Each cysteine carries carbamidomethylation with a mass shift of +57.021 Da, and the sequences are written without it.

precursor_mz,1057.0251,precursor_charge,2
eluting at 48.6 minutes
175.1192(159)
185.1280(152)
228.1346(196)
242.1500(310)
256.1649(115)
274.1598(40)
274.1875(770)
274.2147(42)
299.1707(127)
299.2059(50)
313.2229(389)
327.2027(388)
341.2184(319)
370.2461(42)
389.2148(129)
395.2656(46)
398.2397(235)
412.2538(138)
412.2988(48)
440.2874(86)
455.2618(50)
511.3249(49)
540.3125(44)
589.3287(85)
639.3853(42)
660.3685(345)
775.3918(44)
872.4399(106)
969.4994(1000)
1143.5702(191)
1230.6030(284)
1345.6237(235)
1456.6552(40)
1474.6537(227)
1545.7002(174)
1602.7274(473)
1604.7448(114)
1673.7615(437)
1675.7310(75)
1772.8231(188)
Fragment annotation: 175.12: y1; 185.13: b2; 228.13: int(AGV); 242.15: b3; 256.16: int(GVV); 274.19: y2; 299.17: int(VAGA); 313.22: a4; 327.20: int(AGVV); 341.22: b4; 389.21: y3; 440.29: b5; 511.32: b6; 589.33: y5; 639.39: b8; 660.37: y6; 775.39: y7; 872.44: y8; 969.50: y9; 1143.57: y11; 1230.60: y12; 1345.62: y13; 1456.66: y14-H2O; 1474.65: y14; 1545.70: y15; 1602.73: y16; 1673.76: y17; 1772.82: y18
Sequence: IAGVVAGAEDSSSPPDATVDVR (confidence 0.99)
Modified residues: none | Precursor error: +1.0 ppm | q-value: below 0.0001 | Precursor neutral mass: 2112.036 Da

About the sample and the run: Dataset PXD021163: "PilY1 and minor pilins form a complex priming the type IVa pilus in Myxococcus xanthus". Sample: Myxococcus xanthus DK 1622. The sample: strain: DK1622 derivative. Digest: trypsin. Source instrument: Q Exactive.